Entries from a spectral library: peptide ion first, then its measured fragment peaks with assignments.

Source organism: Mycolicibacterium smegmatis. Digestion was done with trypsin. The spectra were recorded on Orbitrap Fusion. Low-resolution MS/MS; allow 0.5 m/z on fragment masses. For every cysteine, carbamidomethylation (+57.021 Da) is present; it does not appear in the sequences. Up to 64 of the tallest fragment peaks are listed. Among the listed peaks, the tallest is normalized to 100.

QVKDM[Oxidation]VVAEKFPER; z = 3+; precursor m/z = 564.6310
129.1: 92
130.1: 33
147.1: 21
155.1: 11
159.0: 11
175.1: 84 y1
182.1: 31
183.1: 37
200.1: 24 a2
201.1: 30 y3^2+
209.1: 10
210.2: 15 b2-H2O
231.2: 13
240.1: 20
254.3: 16
263.0: 10
301.2: 15
304.3: 32 y2
311.1: 13
322.3: 49
336.4: 65
345.5: 18
350.5: 19
362.1: 30
378.1: 22
385.8: 35
399.7: 20 b7-H2O^2+
401.2: 100 y3
402.3: 18 y3 iso1
403.6: 19
438.5: 22
458.3: 19
462.3: 23
485.7: 16
488.6: 16 y8^2+
490.2: 17
521.6: 25
537.5: 81
542.6: 23
547.3: 25
548.3: 92 y4
558.8: 91 parent-H2O^3+
605.8: 17
633.6: 19
636.4: 28
660.5: 16
672.4: 24
676.3: 56 y5
677.4: 16 y5 iso1
678.3: 16
700.6: 33
713.3: 30
732.7: 21
733.8: 22
748.4: 17
749.3: 31
799.9: 16
805.3: 39 y6
806.5: 12 y6 iso1
850.4: 12
876.6: 95 y7
877.4: 29 y7 iso1
975.6: 21 y8
976.5: 15 y8 iso1
Probability correct: 99%